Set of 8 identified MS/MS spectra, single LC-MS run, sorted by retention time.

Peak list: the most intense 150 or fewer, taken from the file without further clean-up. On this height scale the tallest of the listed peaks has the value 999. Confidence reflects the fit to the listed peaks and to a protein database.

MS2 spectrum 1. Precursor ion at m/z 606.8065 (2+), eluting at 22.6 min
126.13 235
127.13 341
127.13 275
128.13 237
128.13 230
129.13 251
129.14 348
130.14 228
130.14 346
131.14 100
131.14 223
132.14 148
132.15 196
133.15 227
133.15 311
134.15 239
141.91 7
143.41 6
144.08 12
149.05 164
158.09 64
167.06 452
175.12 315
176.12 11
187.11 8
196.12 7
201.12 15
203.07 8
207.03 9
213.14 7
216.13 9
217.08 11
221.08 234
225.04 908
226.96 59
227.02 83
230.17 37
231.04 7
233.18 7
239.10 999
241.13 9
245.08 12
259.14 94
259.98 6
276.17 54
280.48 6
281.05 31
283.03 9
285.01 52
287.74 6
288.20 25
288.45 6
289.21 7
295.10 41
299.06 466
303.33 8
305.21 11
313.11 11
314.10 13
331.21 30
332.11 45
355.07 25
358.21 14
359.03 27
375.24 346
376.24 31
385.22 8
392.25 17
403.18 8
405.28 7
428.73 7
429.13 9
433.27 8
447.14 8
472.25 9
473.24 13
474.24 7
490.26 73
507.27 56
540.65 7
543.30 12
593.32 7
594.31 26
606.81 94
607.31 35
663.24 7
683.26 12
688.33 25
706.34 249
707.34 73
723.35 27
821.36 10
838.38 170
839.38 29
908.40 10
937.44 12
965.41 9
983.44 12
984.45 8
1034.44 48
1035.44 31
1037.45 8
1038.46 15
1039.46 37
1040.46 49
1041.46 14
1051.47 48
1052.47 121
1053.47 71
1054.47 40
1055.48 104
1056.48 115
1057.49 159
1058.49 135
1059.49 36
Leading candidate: [+304.2071]-SDSEDVTR (prob. 99%)
Formula: C42[13C]7H82N12[15N]2O21
Bonds covered: 7 of 7
Protein match: Meis homeobox 1 (Meis1, A0A8I6GI80)
Order not shown by the fragments: none
Fragment matches: 175.12: y1; 276.17: y2; 375.24: y3; 490.26: y4; 706.34: y6; 821.36: y7; 392.25: b1; 507.27: b2; 594.31: b3; 723.35: b4; 838.38: b5; 937.44: b6; 158.09: y1-NH3; 259.14: y2-NH3; 358.21: y3-NH3; 472.25: y4-H2O; 473.24: y4-NH3; 688.33: y6-H2O; 606.81: prec²⁺; 314.10: int. DSE-H2O; 332.11: int. DSE; 447.14: int. DSED; 305.21: whole tag; 126.13: reporter; 127.13: reporter; 127.13: reporter; 128.13: reporter; 128.13: reporter; 129.13: reporter; 129.14: reporter; 130.14: reporter; 130.14: reporter; 131.14: reporter; 131.14: reporter; 132.14: reporter; 132.15: reporter; 133.15: reporter; 133.15: reporter; 134.15: reporter; 176.12: y1 13C; 376.24: y3 13C; 474.24: y4-NH3 13C; 607.31: prec²⁺ 13C; 707.34: y6 13C; 839.38: b5 13C

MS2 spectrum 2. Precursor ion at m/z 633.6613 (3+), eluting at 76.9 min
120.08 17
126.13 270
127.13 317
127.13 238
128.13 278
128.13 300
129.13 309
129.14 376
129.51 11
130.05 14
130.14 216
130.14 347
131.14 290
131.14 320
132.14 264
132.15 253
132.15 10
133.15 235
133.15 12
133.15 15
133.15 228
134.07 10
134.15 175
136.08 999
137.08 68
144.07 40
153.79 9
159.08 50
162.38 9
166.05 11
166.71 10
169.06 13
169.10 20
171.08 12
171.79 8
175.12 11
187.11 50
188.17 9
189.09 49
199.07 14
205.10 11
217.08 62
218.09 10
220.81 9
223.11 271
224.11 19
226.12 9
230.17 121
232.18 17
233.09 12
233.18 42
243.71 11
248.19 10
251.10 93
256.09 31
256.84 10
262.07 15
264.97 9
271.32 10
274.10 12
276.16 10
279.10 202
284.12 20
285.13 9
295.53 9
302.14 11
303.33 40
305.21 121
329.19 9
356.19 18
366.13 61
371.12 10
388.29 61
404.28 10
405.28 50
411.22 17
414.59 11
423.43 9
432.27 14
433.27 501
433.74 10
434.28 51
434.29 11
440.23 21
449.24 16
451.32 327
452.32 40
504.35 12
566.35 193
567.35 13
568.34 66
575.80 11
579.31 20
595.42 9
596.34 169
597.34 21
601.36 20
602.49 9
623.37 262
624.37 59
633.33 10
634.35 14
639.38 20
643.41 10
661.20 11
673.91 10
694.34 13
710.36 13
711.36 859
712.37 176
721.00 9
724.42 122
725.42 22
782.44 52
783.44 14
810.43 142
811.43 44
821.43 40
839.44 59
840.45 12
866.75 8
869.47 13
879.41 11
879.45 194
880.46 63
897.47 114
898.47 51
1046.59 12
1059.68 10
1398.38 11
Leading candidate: [+304.2071]-QYDVSYDTGDK[+304.2071] (prob. 99%)
Formula: C71[13C]14H129N15[15N]4O29
Bonds covered: 10 of 10
Protein match: Glutamate decarboxylase 1 (Gad1, P18088)
Order not shown by the fragments: none
Fragment matches: 451.32: y1; 566.35: y2; 623.37: y3; 724.42: y4; 839.44: y5; 433.27: b1; 596.34: b2; 711.36: b3; 810.43: b4; 897.47: b5; 434.29: y1-NH3; 821.43: y5-H2O; 411.22: y5-H2O²⁺; 579.31: b2-NH3; 694.34: b3-NH3; 879.45: b5-H2O; 405.28: a1; 568.34: a2; 782.44: a4; 869.47: a5; 159.08: int. TG; 169.10: int. VS-H2O; 187.11: int. VS; 189.09: int. DT-CO; 199.07: int. DT-H2O; 217.08: int. DT; 223.11: int. SY-CO; 233.09: int. SY-H2O; 251.10: int. SY; 256.09: int. DTG-H2O; 274.10: int. DTG; 279.10: int. YD; 284.12: int. DVS-H2O; 302.14: int. DVS; 366.13: int. SYD; 136.08: imm. Y; 305.21: whole tag; 126.13: reporter; 127.13: reporter; 127.13: reporter; 128.13: reporter; 128.13: reporter; 129.13: reporter; 129.14: reporter; 130.14: reporter; 130.14: reporter; 131.14: reporter; 131.14: reporter; 132.14: reporter; 132.15: reporter; 132.15: reporter; 133.15: reporter; 133.15: reporter; 133.15: reporter; 133.15: reporter; 134.15: reporter; 137.08: imm. Y 13C; 218.09: int. DT 13C; 224.11: int. SY-CO 13C; 285.13: int. DVS-H2O 13C; 434.28: b1 13C; 452.32: y1 13C; 567.35: y2 13C; 597.34: b2 13C; 624.37: y3 13C; 712.37: b3 13C; 725.42: y4 13C; 783.44: a4 13C; 811.43: b4 13C; 840.45: y5 13C; 880.46: b5-H2O 13C; 898.47: b5 13C

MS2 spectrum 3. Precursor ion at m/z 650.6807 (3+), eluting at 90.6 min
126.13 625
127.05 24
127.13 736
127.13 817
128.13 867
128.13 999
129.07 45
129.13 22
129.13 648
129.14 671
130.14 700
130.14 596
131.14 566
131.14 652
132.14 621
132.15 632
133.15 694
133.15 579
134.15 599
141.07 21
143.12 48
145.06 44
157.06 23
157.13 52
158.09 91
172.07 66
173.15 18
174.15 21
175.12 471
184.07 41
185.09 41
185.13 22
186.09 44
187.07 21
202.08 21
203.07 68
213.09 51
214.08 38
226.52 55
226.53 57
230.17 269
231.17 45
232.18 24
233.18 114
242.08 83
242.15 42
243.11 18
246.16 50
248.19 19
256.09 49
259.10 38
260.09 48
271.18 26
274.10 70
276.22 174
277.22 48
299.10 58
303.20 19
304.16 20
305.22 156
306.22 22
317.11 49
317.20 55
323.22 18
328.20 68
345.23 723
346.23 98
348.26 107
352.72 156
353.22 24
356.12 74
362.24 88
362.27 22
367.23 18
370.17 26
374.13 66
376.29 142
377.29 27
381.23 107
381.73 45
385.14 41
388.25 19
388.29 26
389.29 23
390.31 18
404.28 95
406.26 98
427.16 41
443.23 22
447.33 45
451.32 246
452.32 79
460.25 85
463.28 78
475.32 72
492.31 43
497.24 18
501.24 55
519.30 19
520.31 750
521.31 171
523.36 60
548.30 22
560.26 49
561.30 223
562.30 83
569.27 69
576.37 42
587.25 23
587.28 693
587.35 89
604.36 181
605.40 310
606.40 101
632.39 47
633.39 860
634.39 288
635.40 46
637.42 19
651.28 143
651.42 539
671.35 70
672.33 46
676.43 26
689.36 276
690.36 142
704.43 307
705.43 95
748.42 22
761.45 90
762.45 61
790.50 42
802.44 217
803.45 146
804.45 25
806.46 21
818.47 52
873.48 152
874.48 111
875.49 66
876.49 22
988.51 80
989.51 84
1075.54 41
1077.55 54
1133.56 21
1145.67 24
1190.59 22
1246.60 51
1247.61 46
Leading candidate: [+304.2071]-TGGLAGGGSDALQTDGLR (prob. 99%)
Formula: C74[13C]7H137N23[15N]2O30
Bonds covered: 16 of 17
Order not shown by the fragments: G16-L17
Fragment matches: 175.12: y1; 345.23: y3; 460.25: y4; 561.30: y5; 689.36: y6; 802.44: y7; 873.48: y8; 988.51: y9; 1075.54: y10; 1246.60: y13; 406.26: b1; 463.28: b2; 520.31: b3; 633.39: b4; 704.43: b5; 761.45: b6; 818.47: b7; 1077.55: b10; 158.09: y1-NH3; 271.18: y2-NH3; 328.20: y3-NH3; 443.23: y4-NH3; 671.35: y6-H2O; 672.33: y6-NH3; 492.31: a3; 605.40: a4; 676.43: a5; 127.05: int. GS-H2O; 129.07: int. AG; 145.06: int. GS; 157.13: int. LA-CO; 172.07: int. GGG; 184.07: int. GGS-H2O; 185.13: int. LA; 186.09: int. AGG; 187.07: int. DA; 202.08: int. GGS; 203.07: int. SD; 242.08: int. GSD-H2O; 242.15: int. LQ; 243.11: int. AGGG; 256.09: int. SDA-H2O; 259.10: int. GGGS; 260.09: int. GSD; 274.10: int. SDA; 317.11: int. GGSD; 305.22: whole tag; 126.13: reporter; 127.13: reporter; 127.13: reporter; 128.13: reporter; 128.13: reporter; 129.13: reporter; 129.13: reporter; 129.14: reporter; 130.14: reporter; 130.14: reporter; 131.14: reporter; 131.14: reporter; 132.14: reporter; 132.15: reporter; 133.15: reporter; 133.15: reporter; 134.15: reporter; 306.22: whole tag 13C; 346.23: y3 13C; 521.31: b3 13C; 562.30: y5 13C; 606.40: a4 13C; 634.39: b4 13C; 635.40: b4 13C2; 690.36: y6 13C; 705.43: b5 13C; 762.45: b6 13C; 803.45: y7 13C; 804.45: y7 13C2; 874.48: y8 13C; 875.49: y8 13C2; 876.49: y8 13C3; 989.51: y9 13C; 1247.61: y13 13C

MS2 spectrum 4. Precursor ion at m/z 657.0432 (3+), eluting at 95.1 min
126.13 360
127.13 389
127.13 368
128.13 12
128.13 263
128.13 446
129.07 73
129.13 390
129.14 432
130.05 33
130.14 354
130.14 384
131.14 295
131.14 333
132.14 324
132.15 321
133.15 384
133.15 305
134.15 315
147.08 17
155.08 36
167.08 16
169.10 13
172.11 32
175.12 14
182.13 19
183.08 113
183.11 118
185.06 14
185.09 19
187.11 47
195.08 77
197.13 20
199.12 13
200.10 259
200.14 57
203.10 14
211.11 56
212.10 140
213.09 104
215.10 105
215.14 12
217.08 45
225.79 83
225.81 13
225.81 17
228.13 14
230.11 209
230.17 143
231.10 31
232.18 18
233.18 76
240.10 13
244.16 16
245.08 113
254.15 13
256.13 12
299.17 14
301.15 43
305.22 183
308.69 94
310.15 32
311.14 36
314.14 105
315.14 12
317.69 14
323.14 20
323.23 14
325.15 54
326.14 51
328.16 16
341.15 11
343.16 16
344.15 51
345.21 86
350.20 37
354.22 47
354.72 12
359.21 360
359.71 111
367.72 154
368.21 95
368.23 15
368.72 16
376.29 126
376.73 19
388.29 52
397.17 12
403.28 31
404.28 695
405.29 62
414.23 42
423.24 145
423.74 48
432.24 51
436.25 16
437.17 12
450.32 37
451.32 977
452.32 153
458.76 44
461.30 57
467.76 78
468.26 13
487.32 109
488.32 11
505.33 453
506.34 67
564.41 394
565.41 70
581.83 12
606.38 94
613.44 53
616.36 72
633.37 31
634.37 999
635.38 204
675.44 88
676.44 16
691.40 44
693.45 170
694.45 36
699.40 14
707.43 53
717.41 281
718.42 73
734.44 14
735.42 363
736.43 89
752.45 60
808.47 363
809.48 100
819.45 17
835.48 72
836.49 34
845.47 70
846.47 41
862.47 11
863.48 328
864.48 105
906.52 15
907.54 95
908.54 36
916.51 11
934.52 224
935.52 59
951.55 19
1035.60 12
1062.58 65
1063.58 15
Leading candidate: [+304.2071]-VTETQAQVDELK[+304.2071] (prob. 99%)
Formula: C73[13C]14H147N17[15N]4O29
Bonds covered: 11 of 11
Order not shown by the fragments: none
Fragment matches: 451.32: y1; 564.41: y2; 693.45: y3; 808.47: y4; 907.54: y5; 1035.60: y6; 404.28: b1; 505.33: b2; 634.37: b3; 735.42: b4; 863.48: b5; 934.52: b6; 1062.58: b7; 675.44: y3-H2O; 487.32: b2-H2O; 616.36: b3-H2O; 717.41: b4-H2O; 845.47: b5-H2O; 916.51: b6-H2O; 376.29: a1; 606.38: a3; 707.43: a4; 835.48: a5; 906.52: a6; 172.11: int. QA-CO; 187.11: int. VD-CO; 200.10: int. QA; 200.14: int. QV-CO; 203.10: int. TE-CO; 212.10: int. TQ-H2O; 213.09: int. TE-H2O; 215.10: int. VD; 217.08: int. DE-CO; 228.13: int. QV; 230.11: int. TQ; 231.10: int. TE; 245.08: int. DE; 299.17: int. AQV; 301.15: int. TQA; 326.14: int. VDE-H2O; 328.16: int. QAQ; 343.16: int. QVD; 344.15: int. VDE; 305.22: whole tag; 126.13: reporter; 127.13: reporter; 127.13: reporter; 128.13: reporter; 128.13: reporter; 128.13: reporter; 129.13: reporter; 129.14: reporter; 130.14: reporter; 130.14: reporter; 131.14: reporter; 131.14: reporter; 132.14: reporter; 132.15: reporter; 133.15: reporter; 133.15: reporter; 134.15: reporter; 405.29: b1 13C; 452.32: y1 13C; 488.32: b2-H2O 13C; 506.34: b2 13C; 565.41: y2 13C; 635.38: b3 13C; 676.44: y3-H2O 13C; 694.45: y3 13C; 718.42: b4-H2O 13C; 736.43: b4 13C; 809.48: y4 13C; 836.49: a5 13C; 846.47: b5-H2O 13C; 864.48: b5 13C; 908.54: y5 13C; 935.52: b6 13C; 1063.58: b7 13C

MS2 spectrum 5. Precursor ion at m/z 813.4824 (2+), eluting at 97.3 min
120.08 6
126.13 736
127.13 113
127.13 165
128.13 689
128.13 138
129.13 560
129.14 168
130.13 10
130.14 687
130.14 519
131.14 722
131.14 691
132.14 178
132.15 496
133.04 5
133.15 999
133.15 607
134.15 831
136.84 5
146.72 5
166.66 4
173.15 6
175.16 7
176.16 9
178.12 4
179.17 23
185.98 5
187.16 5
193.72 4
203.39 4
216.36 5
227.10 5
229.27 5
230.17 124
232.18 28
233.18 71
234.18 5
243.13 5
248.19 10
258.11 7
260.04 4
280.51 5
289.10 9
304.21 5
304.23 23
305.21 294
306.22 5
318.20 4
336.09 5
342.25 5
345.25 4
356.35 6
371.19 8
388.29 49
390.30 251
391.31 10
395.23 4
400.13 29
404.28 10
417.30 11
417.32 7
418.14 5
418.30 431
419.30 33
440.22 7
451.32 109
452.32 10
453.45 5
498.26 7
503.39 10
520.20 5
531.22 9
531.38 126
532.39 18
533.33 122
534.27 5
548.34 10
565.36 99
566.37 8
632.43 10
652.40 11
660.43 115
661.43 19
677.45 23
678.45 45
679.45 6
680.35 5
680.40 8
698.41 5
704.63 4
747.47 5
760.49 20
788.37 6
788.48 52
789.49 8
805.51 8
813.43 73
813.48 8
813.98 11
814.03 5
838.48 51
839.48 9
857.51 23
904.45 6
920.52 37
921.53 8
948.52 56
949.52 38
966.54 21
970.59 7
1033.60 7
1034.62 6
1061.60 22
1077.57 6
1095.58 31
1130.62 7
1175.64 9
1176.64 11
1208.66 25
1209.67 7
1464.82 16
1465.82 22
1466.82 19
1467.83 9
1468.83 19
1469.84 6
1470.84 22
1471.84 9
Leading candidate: [+304.2071]-IIEQC[+57.0215]LNK[+304.2071] (prob. 99%)
Formula: C59[13C]14H126N14[15N]4O20S
Bonds covered: 7 of 7
Protein match: NADH dehydrogenase [ubiquinone] iron-sulfur protein 2, mitochondrial (Ndufs2, Q641Y2)
Order not shown by the fragments: none
Fragment matches: 451.32: y1; 565.36: y2; 678.45: y3; 838.48: y4; 966.54: y5; 1095.58: y6; 1208.66: y7; 418.30: b1; 531.38: b2; 660.43: b3; 788.48: b4; 948.52: b5; 1061.60: b6; 1175.64: b7; 548.34: y2-NH3; 1077.57: y6-H2O; 390.30: a1; 503.39: a2; 632.43: a3; 760.49: a4; 920.52: a5; 1033.60: a6; 243.13: int. IE; 258.11: int. EQ; 289.10: int. QC[+57.0215]; 371.19: int. IEQ; 400.13: int. EQC[+57.0215]-H2O; 418.14: int. EQC[+57.0215]; 531.22: int. IEQC[+57.0215]; 133.04: imm. C(cam); 305.21: whole tag; 126.13: reporter; 127.13: reporter; 127.13: reporter; 128.13: reporter; 128.13: reporter; 129.13: reporter; 129.14: reporter; 130.13: reporter; 130.14: reporter; 130.14: reporter; 131.14: reporter; 131.14: reporter; 132.14: reporter; 132.15: reporter; 133.15: reporter; 133.15: reporter; 134.15: reporter; 306.22: whole tag 13C; 391.31: a1 13C; 419.30: b1 13C; 452.32: y1 13C; 532.39: b2 13C; 566.37: y2 13C; 661.43: b3 13C; 679.45: y3 13C; 789.49: b4 13C; 839.48: y4 13C; 921.53: a5 13C; 949.52: b5 13C; 1176.64: b7 13C; 1209.67: y7 13C

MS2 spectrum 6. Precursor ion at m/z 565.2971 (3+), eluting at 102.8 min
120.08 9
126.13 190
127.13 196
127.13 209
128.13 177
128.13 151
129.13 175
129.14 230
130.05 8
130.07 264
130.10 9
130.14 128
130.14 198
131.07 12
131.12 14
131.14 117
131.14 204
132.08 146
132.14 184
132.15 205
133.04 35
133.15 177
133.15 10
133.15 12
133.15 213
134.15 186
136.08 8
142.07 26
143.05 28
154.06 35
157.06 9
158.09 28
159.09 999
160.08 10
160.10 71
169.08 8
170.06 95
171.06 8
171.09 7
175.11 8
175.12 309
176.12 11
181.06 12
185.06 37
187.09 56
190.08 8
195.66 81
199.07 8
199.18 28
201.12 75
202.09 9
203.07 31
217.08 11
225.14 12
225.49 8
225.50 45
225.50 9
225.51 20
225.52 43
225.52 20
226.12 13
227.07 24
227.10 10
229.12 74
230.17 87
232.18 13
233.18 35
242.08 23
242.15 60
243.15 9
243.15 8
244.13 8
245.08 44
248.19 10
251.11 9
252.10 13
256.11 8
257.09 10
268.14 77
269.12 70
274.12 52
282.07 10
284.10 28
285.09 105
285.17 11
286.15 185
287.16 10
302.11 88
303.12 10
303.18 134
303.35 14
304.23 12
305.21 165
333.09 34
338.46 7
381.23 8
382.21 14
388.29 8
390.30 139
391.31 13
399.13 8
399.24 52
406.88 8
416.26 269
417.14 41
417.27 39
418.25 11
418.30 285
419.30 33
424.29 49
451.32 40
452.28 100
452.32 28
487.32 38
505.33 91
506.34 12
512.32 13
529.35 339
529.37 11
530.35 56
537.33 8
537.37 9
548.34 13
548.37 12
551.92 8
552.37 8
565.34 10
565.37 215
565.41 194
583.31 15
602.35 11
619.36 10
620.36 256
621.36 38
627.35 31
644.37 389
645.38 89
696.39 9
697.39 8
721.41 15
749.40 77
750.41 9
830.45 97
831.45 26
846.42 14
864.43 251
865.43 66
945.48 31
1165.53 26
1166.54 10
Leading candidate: [+304.2071]-ISDEDWDIIQR (prob. 99%)
Formula: C68[13C]7H117N17[15N]2O25
Bonds covered: 10 of 10
Protein match: Peroxisomal multifunctional enzyme type 2 (Hsd17b4, P97852)
Order not shown by the fragments: none
Fragment matches: 175.12: y1; 303.18: y2; 416.26: y3; 529.35: y4; 644.37: y5; 830.45: y6; 945.48: y7; 418.30: b1; 505.33: b2; 620.36: b3; 749.40: b4; 864.43: b5; 1165.53: b7; 158.09: y1-NH3; 285.17: y2-H2O; 286.15: y2-NH3; 399.24: y3-NH3; 512.32: y4-NH3; 627.35: y5-NH3; 487.32: b2-H2O; 602.35: b3-H2O; 846.42: b5-H2O; 390.30: a1; 721.41: a4; 185.06: int. SD-H2O; 201.12: int. DI-CO; 203.07: int. SD; 217.08: int. DE-CO; 227.07: int. DE-H2O; 229.12: int. DI; 242.15: int. IQ; 245.08: int. DE; 274.12: int. DW-CO; 302.11: int. DW; 417.14: int. DWD; 159.09: imm. W; 305.21: whole tag; 126.13: reporter; 127.13: reporter; 127.13: reporter; 128.13: reporter; 128.13: reporter; 129.13: reporter; 129.14: reporter; 130.14: reporter; 130.14: reporter; 131.14: reporter; 131.14: reporter; 132.14: reporter; 132.15: reporter; 133.15: reporter; 133.15: reporter; 133.15: reporter; 133.15: reporter; 134.15: reporter; 160.10: imm. W 13C; 176.12: y1 13C; 243.15: int. IQ 13C; 287.16: y2-NH3 13C; 303.12: int. DW 13C; 391.31: a1 13C; 417.27: y3 13C; 419.30: b1 13C; 506.34: b2 13C; 530.35: y4 13C; 621.36: b3 13C; 645.38: y5 13C; 750.41: b4 13C; 831.45: y6 13C; 865.43: b5 13C; 1166.54: b7 13C

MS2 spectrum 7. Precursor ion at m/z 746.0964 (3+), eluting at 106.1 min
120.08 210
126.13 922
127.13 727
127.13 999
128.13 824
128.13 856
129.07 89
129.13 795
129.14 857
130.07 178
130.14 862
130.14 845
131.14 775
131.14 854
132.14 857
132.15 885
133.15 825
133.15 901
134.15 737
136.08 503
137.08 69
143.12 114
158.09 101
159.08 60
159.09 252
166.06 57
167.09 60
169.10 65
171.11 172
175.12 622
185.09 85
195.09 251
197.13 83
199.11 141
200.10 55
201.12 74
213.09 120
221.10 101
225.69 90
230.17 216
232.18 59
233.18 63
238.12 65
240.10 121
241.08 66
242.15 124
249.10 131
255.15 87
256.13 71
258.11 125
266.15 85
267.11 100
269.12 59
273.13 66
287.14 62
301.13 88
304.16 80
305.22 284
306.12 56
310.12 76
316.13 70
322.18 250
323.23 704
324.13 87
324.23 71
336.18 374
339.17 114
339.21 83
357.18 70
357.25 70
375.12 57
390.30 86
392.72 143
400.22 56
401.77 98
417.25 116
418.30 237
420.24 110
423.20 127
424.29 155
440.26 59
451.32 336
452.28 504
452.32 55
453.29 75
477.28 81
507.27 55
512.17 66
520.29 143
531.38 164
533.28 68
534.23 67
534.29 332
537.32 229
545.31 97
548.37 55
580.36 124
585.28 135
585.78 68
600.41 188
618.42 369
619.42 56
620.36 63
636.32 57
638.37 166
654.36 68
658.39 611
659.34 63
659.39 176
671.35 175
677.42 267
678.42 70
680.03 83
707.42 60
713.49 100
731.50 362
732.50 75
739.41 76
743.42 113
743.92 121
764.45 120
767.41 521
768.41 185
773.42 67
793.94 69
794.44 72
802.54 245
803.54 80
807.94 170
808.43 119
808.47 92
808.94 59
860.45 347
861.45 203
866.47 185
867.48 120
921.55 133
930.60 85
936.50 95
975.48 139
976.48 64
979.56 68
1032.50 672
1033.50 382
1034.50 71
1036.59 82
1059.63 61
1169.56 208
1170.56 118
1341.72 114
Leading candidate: [+304.2071]-ILSLAQEQIGDSPEK[+304.2071] (prob. 99%)
Formula: C86[13C]14H168N20[15N]4O32
Bonds covered: 12 of 14
Order not shown by the fragments: Q8-I9, G10-D11
Fragment matches: 451.32: y1; 580.36: y2; 677.42: y3; 339.21: y3²⁺; 764.45: y4; 936.50: y6; 418.30: b1; 531.38: b2; 618.42: b3; 731.50: b4; 802.54: b5; 930.60: b6; 1059.63: b7; 600.41: b3-H2O; 713.49: b4-H2O; 390.30: a1; 305.22: whole tag; 126.13: reporter; 127.13: reporter; 127.13: reporter; 128.13: reporter; 128.13: reporter; 129.13: reporter; 129.14: reporter; 130.14: reporter; 130.14: reporter; 131.14: reporter; 131.14: reporter; 132.14: reporter; 132.15: reporter; 133.15: reporter; 133.15: reporter; 134.15: reporter; 452.32: y1 13C; 619.42: b3 13C; 678.42: y3 13C; 732.50: b4 13C; 803.54: b5 13C

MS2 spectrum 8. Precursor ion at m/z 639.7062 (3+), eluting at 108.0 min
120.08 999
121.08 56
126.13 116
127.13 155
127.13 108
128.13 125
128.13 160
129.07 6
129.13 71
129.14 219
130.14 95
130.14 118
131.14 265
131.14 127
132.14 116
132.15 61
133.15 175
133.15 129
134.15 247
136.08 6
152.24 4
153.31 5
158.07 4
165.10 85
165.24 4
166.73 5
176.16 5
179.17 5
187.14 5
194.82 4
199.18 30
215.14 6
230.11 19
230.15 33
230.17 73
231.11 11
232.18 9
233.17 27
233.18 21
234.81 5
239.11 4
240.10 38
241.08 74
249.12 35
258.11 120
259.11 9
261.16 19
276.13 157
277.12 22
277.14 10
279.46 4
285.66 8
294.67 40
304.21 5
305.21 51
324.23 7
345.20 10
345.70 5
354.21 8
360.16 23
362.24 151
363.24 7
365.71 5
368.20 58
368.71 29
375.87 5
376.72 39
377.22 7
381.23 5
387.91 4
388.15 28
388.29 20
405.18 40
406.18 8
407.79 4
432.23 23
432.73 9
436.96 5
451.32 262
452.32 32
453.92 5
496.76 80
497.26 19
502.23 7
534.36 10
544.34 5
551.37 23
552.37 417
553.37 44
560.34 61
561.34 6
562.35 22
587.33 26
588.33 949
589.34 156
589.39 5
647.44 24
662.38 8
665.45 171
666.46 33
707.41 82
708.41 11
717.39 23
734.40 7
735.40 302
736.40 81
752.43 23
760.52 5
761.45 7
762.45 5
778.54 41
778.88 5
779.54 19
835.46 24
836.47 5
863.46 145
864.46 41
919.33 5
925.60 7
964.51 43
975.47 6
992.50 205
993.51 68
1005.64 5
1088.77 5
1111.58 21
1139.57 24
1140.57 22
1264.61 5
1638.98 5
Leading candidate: [+304.2071]-GPEFQEFLLTK[+304.2071] (prob. 99%)
Formula: C78[13C]14H143N15[15N]4O24
Bonds covered: 9 of 10
Protein match: Rap1 GTPase-activating protein (Rap1gap, A0A8I5ZN32)
Order not shown by the fragments: P2-E3
Fragment matches: 451.32: y1; 552.37: y2; 665.45: y3; 778.54: y4; 925.60: y5; 362.24: b1; 588.33: b3; 735.40: b4; 863.46: b5; 992.50: b6; 1139.57: b7; 534.36: y2-H2O; 647.44: y3-H2O; 324.23: y3-H2O²⁺; 760.52: y4-H2O; 717.39: b4-H2O; 975.47: b6-NH3; 560.34: a3; 707.41: a4; 835.46: a5; 964.51: a6; 1111.58: a7; 187.14: int. LT-CO; 215.14: int. LT; 230.11: int. QE-CO; 233.17: int. FL-CO; 240.10: int. QE-H2O; 249.12: int. EF-CO; 258.11: int. QE; 259.11: int. EF-H2O; 261.16: int. FL; 276.13: int. FQ; 277.12: int. EF; 405.18: int. EFQ; 502.23: int. PEFQ; 120.08: imm. F; 305.21: whole tag; 126.13: reporter; 127.13: reporter; 127.13: reporter; 128.13: reporter; 128.13: reporter; 129.13: reporter; 129.14: reporter; 130.14: reporter; 130.14: reporter; 131.14: reporter; 131.14: reporter; 132.14: reporter; 132.15: reporter; 133.15: reporter; 133.15: reporter; 134.15: reporter; 121.08: imm. F 13C; 277.14: int. FQ 13C; 363.24: b1 13C; 406.18: int. EFQ 13C; 452.32: y1 13C; 553.37: y2 13C; 561.34: a3 13C; 589.34: b3 13C; 666.46: y3 13C; 708.41: a4 13C; 736.40: b4 13C; 779.54: y4 13C; 836.47: a5 13C; 864.46: b5 13C; 993.51: b6 13C; 1140.57: b7 13C

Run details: Sample species: Rattus norvegicus. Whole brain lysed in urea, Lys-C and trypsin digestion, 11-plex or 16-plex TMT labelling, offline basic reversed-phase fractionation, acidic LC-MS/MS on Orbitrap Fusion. Enzyme used for proteolysis: trypsin. Instrument: Orbitrap Fusion; fragmentation: HCD.